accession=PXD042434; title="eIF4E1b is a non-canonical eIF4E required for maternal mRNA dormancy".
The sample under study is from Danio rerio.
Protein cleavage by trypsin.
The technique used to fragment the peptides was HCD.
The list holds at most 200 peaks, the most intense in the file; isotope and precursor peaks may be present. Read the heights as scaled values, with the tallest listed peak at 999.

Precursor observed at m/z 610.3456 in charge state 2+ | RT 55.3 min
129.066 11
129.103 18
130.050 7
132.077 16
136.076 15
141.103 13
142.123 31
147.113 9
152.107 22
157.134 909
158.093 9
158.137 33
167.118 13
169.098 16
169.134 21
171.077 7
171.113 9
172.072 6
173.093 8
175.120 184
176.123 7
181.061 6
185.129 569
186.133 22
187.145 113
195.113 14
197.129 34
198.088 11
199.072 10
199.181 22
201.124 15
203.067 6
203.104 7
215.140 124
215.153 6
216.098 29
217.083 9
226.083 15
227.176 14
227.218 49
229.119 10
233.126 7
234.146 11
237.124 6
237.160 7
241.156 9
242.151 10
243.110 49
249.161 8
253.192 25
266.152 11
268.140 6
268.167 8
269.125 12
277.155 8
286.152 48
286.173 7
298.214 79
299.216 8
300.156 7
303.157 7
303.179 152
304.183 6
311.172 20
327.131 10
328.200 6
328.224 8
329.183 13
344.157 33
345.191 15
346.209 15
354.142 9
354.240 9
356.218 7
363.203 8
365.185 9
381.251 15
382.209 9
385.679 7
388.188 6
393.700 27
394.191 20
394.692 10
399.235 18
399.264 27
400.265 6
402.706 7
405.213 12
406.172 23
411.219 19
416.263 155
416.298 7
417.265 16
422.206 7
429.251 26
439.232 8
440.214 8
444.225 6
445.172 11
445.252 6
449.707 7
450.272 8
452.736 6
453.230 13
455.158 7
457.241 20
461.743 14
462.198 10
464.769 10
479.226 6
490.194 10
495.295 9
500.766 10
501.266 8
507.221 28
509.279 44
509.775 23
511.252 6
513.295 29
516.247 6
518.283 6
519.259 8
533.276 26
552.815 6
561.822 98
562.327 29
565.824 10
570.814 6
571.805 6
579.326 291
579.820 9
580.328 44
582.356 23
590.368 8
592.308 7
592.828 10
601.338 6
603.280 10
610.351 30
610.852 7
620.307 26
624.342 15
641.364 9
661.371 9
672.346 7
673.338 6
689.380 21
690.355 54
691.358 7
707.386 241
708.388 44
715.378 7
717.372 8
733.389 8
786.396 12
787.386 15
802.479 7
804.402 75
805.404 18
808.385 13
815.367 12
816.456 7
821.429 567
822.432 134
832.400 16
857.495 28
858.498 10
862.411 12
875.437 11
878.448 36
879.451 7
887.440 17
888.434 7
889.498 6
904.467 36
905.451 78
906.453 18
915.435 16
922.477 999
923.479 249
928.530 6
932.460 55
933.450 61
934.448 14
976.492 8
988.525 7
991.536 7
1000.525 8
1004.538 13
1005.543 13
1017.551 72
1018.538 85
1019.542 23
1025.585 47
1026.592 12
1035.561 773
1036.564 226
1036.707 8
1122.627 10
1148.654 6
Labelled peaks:
- y1, 175.120
- y2, 303.179
- y3, 416.263
- y4, 579.326
- y5, 707.386
- y6, 821.429
- y6²⁺, 411.219
- y7, 922.477
- y7²⁺, 461.743
- y8, 1035.561
- y8²⁺, 518.283
- y9, 1148.654
- b2, 185.129
- b3, 298.214
- b4, 399.264
- b6, 641.364
- y1-NH3, 158.093
- y2-NH3, 286.152
- y3-NH3, 399.235
- y5-NH3, 690.355
- y6-NH3, 804.402
- y6-NH3²⁺, 402.706
- y7-H2O, 904.467
- y7-NH3, 905.451
- y7-H2O²⁺, 452.736
- y7-NH3²⁺, 453.230
- y8-H2O, 1017.551
- y8-NH3, 1018.538
- y8-H2O²⁺, 509.279
- y9-H2O²⁺, 565.824
- b2-H2O, 167.118
- b4-H2O, 381.251
- b5-H2O, 495.295
- b6-NH3, 624.342
- a2, 157.134
- precursor-H2O²⁺, 601.338
- internal-LT-CO, 187.145
- internal-LT-H2O, 197.129
- internal-TN-H2O, 198.088
- internal-IL-CO, 199.181
- internal-LT, 215.140
- internal-TN, 216.098
- internal-IL, 227.176
- internal-IQ, 242.151
- internal-NQ, 243.110
- internal-YI-CO, 249.161
- internal-YI, 277.155
- internal-LTN-H2O, 311.172
- internal-ILT, 328.224
- internal-LTN, 329.183
- internal-TNQ, 344.157
- internal-QYI, 405.213
- internal-NQY, 406.172
- internal-LTNQ, 457.241
- internal-TNQY, 507.221
- internal-NQYI, 519.259
- internal-QYIQ, 533.276
- immonium Y, 136.076
- a2+i, 158.137
- y1+i, 176.123
- b2+i, 186.133
- b3+i, 299.216
- y2+i, 304.183
- b4+i, 400.265
- y3+i, 417.265
- y4+i, 580.328
- y5-NH3+i, 691.358
- y5+i, 708.388
- y6-NH3+i, 805.404
- y6+i, 822.432
- y7-NH3+i, 906.453
- y7+i, 923.479
- y8-NH3+i, 1019.542
- y8+i, 1036.564
Possible peptides: {"AILTNQYIQR": "high, 99%"}
Modified residues: none
Formula: C54H90N16O16
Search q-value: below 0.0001
Species: Danio rerio
Measured neutral mass: 1218.677 Da
Order taken from the database: none